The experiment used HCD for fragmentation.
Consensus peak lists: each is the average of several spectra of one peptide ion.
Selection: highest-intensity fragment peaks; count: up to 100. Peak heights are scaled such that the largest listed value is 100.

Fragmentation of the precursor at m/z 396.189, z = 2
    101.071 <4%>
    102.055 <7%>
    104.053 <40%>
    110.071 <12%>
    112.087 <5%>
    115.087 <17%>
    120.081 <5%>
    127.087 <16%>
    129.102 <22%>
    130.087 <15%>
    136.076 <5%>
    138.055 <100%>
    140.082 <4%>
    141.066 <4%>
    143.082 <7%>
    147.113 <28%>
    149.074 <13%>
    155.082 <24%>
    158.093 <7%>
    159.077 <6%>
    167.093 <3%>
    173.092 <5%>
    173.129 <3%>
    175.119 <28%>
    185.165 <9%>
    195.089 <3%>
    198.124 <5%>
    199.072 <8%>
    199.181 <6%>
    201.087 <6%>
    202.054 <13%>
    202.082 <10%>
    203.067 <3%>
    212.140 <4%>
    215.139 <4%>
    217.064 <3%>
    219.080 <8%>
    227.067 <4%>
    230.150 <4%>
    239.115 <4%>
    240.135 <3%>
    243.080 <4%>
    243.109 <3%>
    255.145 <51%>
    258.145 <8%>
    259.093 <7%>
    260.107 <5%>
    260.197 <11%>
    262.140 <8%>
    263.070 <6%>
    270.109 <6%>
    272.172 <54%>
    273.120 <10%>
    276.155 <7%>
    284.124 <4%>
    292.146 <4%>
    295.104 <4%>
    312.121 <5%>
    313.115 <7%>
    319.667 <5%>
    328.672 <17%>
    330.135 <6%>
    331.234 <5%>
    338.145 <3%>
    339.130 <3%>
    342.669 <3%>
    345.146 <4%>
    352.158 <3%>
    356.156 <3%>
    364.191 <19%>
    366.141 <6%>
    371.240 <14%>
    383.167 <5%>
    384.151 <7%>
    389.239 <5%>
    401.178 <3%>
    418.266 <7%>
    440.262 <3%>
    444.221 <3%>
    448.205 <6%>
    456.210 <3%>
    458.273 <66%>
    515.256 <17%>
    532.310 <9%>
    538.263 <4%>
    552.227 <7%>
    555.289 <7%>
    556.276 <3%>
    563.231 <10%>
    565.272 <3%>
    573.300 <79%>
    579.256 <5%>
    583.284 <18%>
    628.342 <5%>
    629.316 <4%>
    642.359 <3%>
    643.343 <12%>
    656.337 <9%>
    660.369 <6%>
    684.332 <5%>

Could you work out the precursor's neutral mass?
790.363 Da = 2 × (m/z − 1.00728).

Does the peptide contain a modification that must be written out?
Yes. What should be reported: oxidation on M2.

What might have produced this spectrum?
AM[Oxidation]DSVPR - 99%

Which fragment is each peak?
104.053 Imm-M; 112.087 Imm-R-NH3; 155.082 b2-CH4SO; 158.093 y1-NH3; 175.119 y1; 219.080 b2; 255.145 y2-NH3; 270.109 b3-CH4SO; 272.172 y2; 352.158 y6-NH3++; 364.191 precursor-CH4SO++; 371.240 y3; 440.262 y4-H2O; 456.210 b5-CH4SO; 458.273 y4; 555.289 y5-H2O; 556.276 y5-NH3; 573.300 y5; 656.337 y6-CH4SO

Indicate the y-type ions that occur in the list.
y1, y2, y3, y4 and y5.

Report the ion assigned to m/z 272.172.
The peak at m/z 272.172 is the ion y2, which here means the last 2 residues (PR), charge 1+.